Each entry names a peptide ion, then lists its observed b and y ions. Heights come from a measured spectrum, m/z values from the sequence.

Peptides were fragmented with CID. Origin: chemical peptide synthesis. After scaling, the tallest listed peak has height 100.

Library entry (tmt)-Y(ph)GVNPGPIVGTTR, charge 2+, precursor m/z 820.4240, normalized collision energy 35
```
- pic 276.167 / 2 [y2+]
- pic 377.214 / 3 [y3+]
- pic 434.236 / 16 [y4+]
- pic 473.200 / 7 [b1+]
- pic 530.221 / 6 [b2+]
- pic 533.304 / 10 [y5+]
- pic 584.328 / 1 [y12++]
- pic 629.290 / 16 [b3+]
- pic 646.388 / 4 [y6+]
- pic 743.441 / 100 [y7+]
- pic 800.462 / 7 [y8+]
- pic 840.385 / 3 [b5+]
- pic 897.407 / 93 [b6+]
- pic 994.460 / 5 [b7+]
- pic 1011.558 / 21 [y10+]
- pic 1107.544 / 10 [b8+]
- pic 1110.627 / 4 [y11+]
- pic 1167.648 / 13 [y12+]
- pic 1206.612 / 19 [b9+]
- pic 1263.634 / 3 [b10+]
- pic 1465.729 / 4 [b12+]
```

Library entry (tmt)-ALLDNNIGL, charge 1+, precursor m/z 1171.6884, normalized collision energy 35
```
- pic 414.291 / 10 [b2+]
- pic 527.375 / 13 [b3+]
- pic 642.402 / 65 [b4+]
- pic 756.445 / 15 [b5+]
- pic 870.488 / 70 [b6+]
- pic 871.488 / 9 [y8+]
- pic 983.572 / 100 [b7+]
- pic 1040.594 / 34 [b8+]
```

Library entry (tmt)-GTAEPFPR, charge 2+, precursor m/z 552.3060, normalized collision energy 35
```
- pic 175.119 / 1 [y1+]
- pic 272.172 / 3 [y2+]
- pic 287.192 / 2 [b1+]
- pic 388.239 / 3 [b2+]
- pic 459.276 / 8 [b3+]
- pic 516.293 / 100 [y4+]
- pic 588.319 / 81 [b4+]
- pic 645.336 / 1 [y5+]
- pic 685.372 / 2 [b5+]
- pic 716.373 / 2 [y6+]
- pic 817.420 / 2 [y7+]
- pic 832.440 / 17 [b6+]
- pic 929.493 / 1 [b7+]
```

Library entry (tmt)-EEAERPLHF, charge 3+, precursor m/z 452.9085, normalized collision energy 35
```
- pic 166.086 / 6 [y1+]
- pic 303.145 / 3 [y2+]
- pic 335.195 / 2 [y5++]
- pic 359.213 / 2 [b1+]
- pic 422.722 / 7 [b5++]
- pic 435.235 / 9 [y7++]
- pic 471.248 / 2 [b6++]
- pic 488.255 / 6 [b2+]
- pic 499.756 / 2 [y8++]
- pic 527.790 / 100 [b7++]
- pic 559.292 / 2 [b3+]
- pic 596.320 / 97 [b8++]
- pic 688.335 / 3 [b4+]
```

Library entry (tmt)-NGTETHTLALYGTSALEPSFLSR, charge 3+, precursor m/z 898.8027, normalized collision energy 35
```
- pic 344.213 / 1 [b1+]
- pic 435.219 / 2 [b6++]
- pic 485.743 / 6 [b7++]
- pic 522.303 / 1 [y4+]
- pic 542.285 / 8 [b8++]
- pic 577.804 / 29 [b9++]
- pic 631.325 / 3 [b4+]
- pic 632.830 / 1 [y12++]
- pic 634.346 / 30 [b10++]
- pic 706.388 / 56 [y6+]
- pic 714.362 / 2 [y13++]
- pic 715.878 / 23 [b11++]
- pic 732.373 / 2 [b5+]
- pic 744.388 / 14 [b12++]
- pic 794.912 / 12 [b13++]
- pic 835.431 / 28 [y7+]
- pic 838.428 / 9 [b14++]
- pic 862.965 / 2 [y16++]
- pic 869.431 / 3 [b6+]
- pic 873.947 / 9 [b15++]
- pic 930.489 / 39 [b16++]
- pic 948.515 / 23 [y8+]
- pic 970.479 / 2 [b7+]
- pic 995.010 / 100 [b17++]
- pic 1019.552 / 14 [y9+]
- pic 1083.563 / 2 [b8+]
- pic 1087.052 / 2 [b19++]
- pic 1106.584 / 11 [y10+]
- pic 1147.587 / 1 [y21++]
- pic 1154.600 / 3 [b9+]
- pic 1160.587 / 2 [b20++]
- pic 1207.632 / 6 [y11+]
- pic 1217.129 / 5 [b21++]
- pic 1260.645 / 3 [b22++]
- pic 1264.653 / 13 [y12+]
- pic 1267.684 / 3 [b10+]
- pic 1427.717 / 6 [y13+]
- pic 1430.748 / 1 [b11+]
- pic 1540.801 / 1 [y14+]
```

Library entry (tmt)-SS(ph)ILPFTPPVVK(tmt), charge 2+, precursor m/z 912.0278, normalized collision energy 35
```
- pic 317.202 / 3 [b1+]
- pic 376.276 / 15 [y1+]
- pic 475.344 / 6 [y2+]
- pic 484.201 / 4 [b2+]
- pic 574.413 / 2 [y3+]
- pic 597.285 / 6 [b3+]
- pic 613.889 / 6 [y9++]
- pic 670.431 / 1 [y10++]
- pic 671.465 / 4 [y4+]
- pic 710.369 / 65 [b4+]
- pic 753.930 / 1 [y11++]
- pic 768.518 / 61 [y5+]
- pic 807.422 / 2 [b5+]
- pic 869.566 / 18 [y6+]
- pic 954.490 / 6 [b6+]
- pic 1016.634 / 4 [y7+]
- pic 1055.538 / 2 [b7+]
- pic 1113.687 / 100 [y8+]
- pic 1226.771 / 22 [y9+]
- pic 1339.855 / 8 [y10+]
- pic 1348.712 / 2 [b10+]
- pic 1447.780 / 5 [b11+]
```

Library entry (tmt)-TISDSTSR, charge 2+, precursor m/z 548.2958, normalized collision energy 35
```
- pic 175.119 / 5 [y1+]
- pic 262.151 / 1 [y2+]
- pic 331.218 / 7 [b1+]
- pic 363.199 / 1 [y3+]
- pic 444.302 / 6 [b2+]
- pic 450.231 / 99 [y4+]
- pic 531.334 / 7 [b3+]
- pic 565.258 / 1 [y5+]
- pic 646.361 / 100 [b4+]
- pic 652.290 / 6 [y6+]
- pic 733.393 / 5 [b5+]
- pic 765.374 / 7 [y7+]
- pic 834.441 / 8 [b6+]
- pic 921.473 / 7 [b7+]
```

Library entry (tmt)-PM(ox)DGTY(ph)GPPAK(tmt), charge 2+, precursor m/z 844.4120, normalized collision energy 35
```
- pic 327.223 / 1 [b1+]
- pic 376.276 / 27 [y1+]
- pic 447.313 / 6 [y2+]
- pic 471.238 / 2 [y6++]
- pic 474.258 / 6 [b2+]
- pic 544.366 / 3 [y3+]
- pic 589.285 / 81 [b3+]
- pic 607.786 / 2 [y9++]
- pic 641.418 / 14 [y4+]
- pic 646.307 / 5 [b4+]
- pic 681.304 / 5 [y10++]
- pic 698.440 / 14 [y5+]
- pic 747.354 / 6 [b5+]
- pic 941.469 / 7 [y6+]
- pic 990.384 / 4 [b6+]
- pic 1042.517 / 4 [y7+]
- pic 1047.406 / 7 [b7+]
- pic 1099.539 / 100 [y8+]
- pic 1144.458 / 3 [b8+]
- pic 1214.566 / 4 [y9+]
- pic 1241.511 / 1 [b9+]
- pic 1312.548 / 11 [b10+]
- pic 1361.601 / 3 [y10+]
```

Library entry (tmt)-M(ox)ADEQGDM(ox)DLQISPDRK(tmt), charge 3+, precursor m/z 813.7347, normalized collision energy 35
```
- pic 266.692 / 14 [y2++]
- pic 563.270 / 14 [b3+]
- pic 593.361 / 100 [y8++]
- pic 692.312 / 43 [b4+]
- pic 724.392 / 29 [y10++]
- pic 781.906 / 29 [y11++]
- pic 938.967 / 43 [y14++]
- pic 992.419 / 14 [b7+]
- pic 1254.482 / 14 [b9+]
```

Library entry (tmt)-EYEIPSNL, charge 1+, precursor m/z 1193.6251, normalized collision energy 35
```
- pic 359.213 / 4 [b1+]
- pic 430.230 / 2 [y4+]
- pic 522.276 / 11 [b2+]
- pic 651.319 / 79 [b3+]
- pic 764.403 / 100 [b4+]
- pic 861.456 / 3 [b5+]
- pic 948.488 / 4 [b6+]
- pic 1062.531 / 10 [b7+]
```

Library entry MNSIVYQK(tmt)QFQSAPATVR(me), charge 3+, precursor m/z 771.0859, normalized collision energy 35
```
- pic 230.648 / 6 [y4++]
- pic 246.091 / 4 [b2+]
- pic 279.174 / 1 [y5++]
- pic 288.203 / 1 [y2+]
- pic 333.123 / 4 [b3+]
- pic 358.208 / 5 [y7++]
- pic 389.251 / 1 [y3+]
- pic 422.238 / 1 [y8++]
- pic 446.207 / 4 [b4+]
- pic 460.288 / 4 [y4+]
- pic 495.772 / 3 [y9++]
- pic 545.275 / 7 [b5+]
- pic 557.341 / 58 [y5+]
- pic 559.801 / 5 [y10++]
- pic 597.331 / 10 [b8++]
- pic 628.378 / 22 [y6+]
- pic 661.360 / 24 [b9++]
- pic 708.339 / 9 [b6+]
- pic 715.410 / 60 [y7+]
- pic 734.895 / 38 [b10++]
- pic 738.430 / 78 [y11++]
- pic 798.924 / 37 [b11++]
- pic 802.460 / 41 [y12++]
- pic 836.397 / 8 [b7+]
- pic 842.440 / 19 [b12++]
- pic 843.468 / 55 [y8+]
- pic 877.958 / 13 [b13++]
- pic 883.991 / 100 [y13++]
- pic 926.485 / 5 [b14++]
- pic 933.525 / 75 [y14++]
- pic 962.003 / 4 [b15++]
- pic 990.067 / 2 [y15++]
- pic 990.537 / 49 [y9+]
- pic 1012.527 / 2 [b16++]
- pic 1033.583 / 24 [y16++]
- pic 1062.062 / 6 [b17++]
- pic 1090.605 / 6 [y17++]
- pic 1118.595 / 16 [y10+]
- pic 1193.655 / 5 [b8+]
- pic 1321.714 / 2 [b9+]
```

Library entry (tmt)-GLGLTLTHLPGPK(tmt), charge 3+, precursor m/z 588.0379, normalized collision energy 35
```
- pic 314.205 / 3 [y4++]
- pic 370.747 / 2 [y5++]
- pic 439.276 / 1 [y6++]
- pic 473.328 / 6 [y2+]
- pic 489.800 / 4 [y7++]
- pic 511.813 / 44 [b8++]
- pic 530.350 / 4 [y3+]
- pic 546.342 / 1 [y8++]
- pic 568.355 / 54 [b9++]
- pic 570.381 / 1 [b4+]
- pic 627.403 / 100 [y4+]
- pic 645.393 / 4 [b11++]
- pic 671.429 / 1 [b5+]
- pic 740.487 / 5 [y5+]
- pic 784.513 / 3 [b6+]
- pic 885.561 / 11 [b7+]
- pic 1022.620 / 2 [b8+]
- pic 1135.704 / 1 [b9+]
```

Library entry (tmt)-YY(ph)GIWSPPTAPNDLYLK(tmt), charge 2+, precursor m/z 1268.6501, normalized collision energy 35
```
- pic 376.276 / 5 [y1+]
- pic 393.234 / 2 [b1+]
- pic 489.360 / 5 [y2+]
- pic 636.263 / 5 [b2+]
- pic 652.423 / 5 [y3+]
- pic 693.285 / 5 [b3+]
- pic 729.414 / 1 [y11++]
- pic 765.507 / 19 [y4+]
- pic 772.930 / 1 [y12++]
- pic 806.369 / 20 [b4+]
- pic 865.969 / 1 [y13++]
- pic 880.534 / 4 [y5+]
- pic 922.511 / 2 [y14++]
- pic 992.448 / 23 [b5+]
- pic 994.577 / 3 [y6+]
- pic 1072.537 / 2 [y16++]
- pic 1079.480 / 15 [b6+]
- pic 1091.630 / 47 [y7+]
- pic 1162.667 / 16 [y8+]
- pic 1176.533 / 5 [b7+]
- pic 1360.767 / 12 [y10+]
- pic 1374.633 / 2 [b9+]
- pic 1445.670 / 5 [b10+]
- pic 1457.820 / 100 [y11+]
- pic 1544.852 / 20 [y12+]
- pic 1656.766 / 1 [b12+]
- pic 1730.932 / 10 [y13+]
- pic 1771.793 / 8 [b13+]
- pic 1844.016 / 1 [y14+]
- pic 1884.877 / 3 [b14+]
- pic 1901.037 / 1 [y15+]
```